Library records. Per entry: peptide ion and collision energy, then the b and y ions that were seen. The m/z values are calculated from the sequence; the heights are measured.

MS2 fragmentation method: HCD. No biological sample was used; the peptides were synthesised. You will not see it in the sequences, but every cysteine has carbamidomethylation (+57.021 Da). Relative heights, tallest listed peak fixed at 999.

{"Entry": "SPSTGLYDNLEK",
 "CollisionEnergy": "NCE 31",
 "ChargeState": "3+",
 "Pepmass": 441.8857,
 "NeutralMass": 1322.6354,
 "data": [[147.113, 261, "y1"], [185.092, 213, "b2"], [272.124, 33, "b3"], [276.155, 282, "y2"], [389.239, 166, "y3"], [391.190, 150, "y6^2+"], [430.193, 218, "b5"], [503.282, 348, "y4"], [543.277, 236, "b6"], [618.309, 999, "y5"], [781.373, 536, "y6"]]}

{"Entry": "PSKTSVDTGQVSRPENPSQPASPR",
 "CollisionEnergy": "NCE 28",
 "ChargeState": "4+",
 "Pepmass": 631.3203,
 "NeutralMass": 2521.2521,
 "data": [[157.097, 47, "b3^2+"], [175.119, 18, "y1"], [185.092, 68, "b2"], [264.150, 286, "y5^2+"], [272.172, 20, "y2"], [313.187, 26, "b3"], [358.185, 25, "b7^2+"], [359.204, 40, "y3"], [408.709, 22, "b8^2+"], [414.235, 17, "b4"], [420.222, 69, "y8^2+"], [430.241, 44, "y4"], [437.219, 26, "b9^2+"], [501.249, 100, "b10^2+"], [527.294, 999, "y5"], [550.783, 48, "b11^2+"], [561.948, 110, "b16^3+"], [590.291, 15, "y11^2+"], [594.299, 69, "b12^2+"], [594.299, 69, "b17^3+"], [600.335, 28, "b6"], [623.310, 110, "b18^3+"], [655.352, 225, "y6"], [665.996, 33, "b19^3+"], [672.349, 55, "b13^2+"], [711.858, 164, "y13^2+"], [715.362, 46, "b7"], [742.384, 34, "y7"], [761.392, 142, "y14^2+"], [785.397, 48, "b15^2+"], [816.410, 20, "b8"], [825.421, 68, "y15^2+"], [842.418, 474, "b16^2+"], [853.932, 49, "y16^2+"], [873.431, 30, "b9"], [934.461, 108, "b18^2+"], [998.490, 97, "b19^2+"], [1001.490, 31, "b10"]]}

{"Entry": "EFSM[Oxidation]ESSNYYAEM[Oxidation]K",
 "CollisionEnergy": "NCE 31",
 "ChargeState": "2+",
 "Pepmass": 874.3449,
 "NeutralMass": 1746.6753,
 "data": [[147.113, 227, "y1"], [294.148, 704, "y2"], [423.191, 443, "y3"], [494.228, 999, "y4"], [657.291, 686, "y5"], [820.355, 240, "y6"], [934.398, 162, "y7"], [1021.430, 265, "y8"], [1108.462, 598, "y9"], [1237.504, 189, "y10"]]}

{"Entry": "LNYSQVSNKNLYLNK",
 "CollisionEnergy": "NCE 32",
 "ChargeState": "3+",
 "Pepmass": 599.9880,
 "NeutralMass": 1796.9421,
 "data": [[147.113, 500, "y1"], [228.134, 999, "b2"], [261.156, 731, "y2"], [374.240, 350, "y3"], [391.198, 143, "b3"], [478.230, 53, "b4"], [503.788, 80, "y8^2+"], [537.303, 320, "y4"], [547.304, 148, "y9^2+"], [596.838, 218, "y10^2+"], [606.288, 42, "b5"], [650.387, 136, "y5"], [660.867, 148, "y11^2+"], [704.383, 633, "y12^2+"], [764.430, 235, "y6"], [785.915, 721, "y13^2+"], [792.389, 54, "b7"], [842.936, 459, "y14^2+"], [892.525, 128, "y7"], [1006.568, 86, "y8"], [1034.526, 117, "b9"], [1093.600, 499, "y9"], [1148.569, 49, "b10"], [1192.668, 196, "y10"], [1424.717, 55, "b12"]]}

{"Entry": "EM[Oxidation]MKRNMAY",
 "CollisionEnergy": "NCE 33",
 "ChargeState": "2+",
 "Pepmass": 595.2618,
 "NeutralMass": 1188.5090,
 "data": [[182.081, 999, "y1"], [253.118, 284, "y2"], [277.085, 279, "b2"], [346.665, 87, "b5^2+"], [391.703, 40, "y6^2+"], [403.686, 77, "b6^2+"], [457.223, 171, "y7^2+"], [469.206, 71, "b7^2+"], [504.725, 323, "b8^2+"], [530.740, 280, "y8^2+"], [654.303, 488, "y5"], [692.322, 215, "b5"], [782.398, 498, "y6"], [806.365, 59, "b6"], [913.438, 915, "y7"], [937.405, 79, "b7"], [1008.442, 68, "b8"]]}

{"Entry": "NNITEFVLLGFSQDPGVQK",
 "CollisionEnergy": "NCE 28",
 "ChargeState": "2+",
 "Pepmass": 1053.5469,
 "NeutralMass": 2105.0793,
 "data": [[147.113, 96, "y1"], [229.093, 179, "b2"], [342.177, 211, "b3"], [528.314, 999, "y5"], [719.336, 202, "b6"], [818.404, 256, "b7"], [858.432, 273, "y8"], [931.488, 168, "b8"], [1005.500, 229, "y9"], [1062.521, 840, "y10"], [1288.690, 491, "y12"], [1387.758, 171, "y13"]]}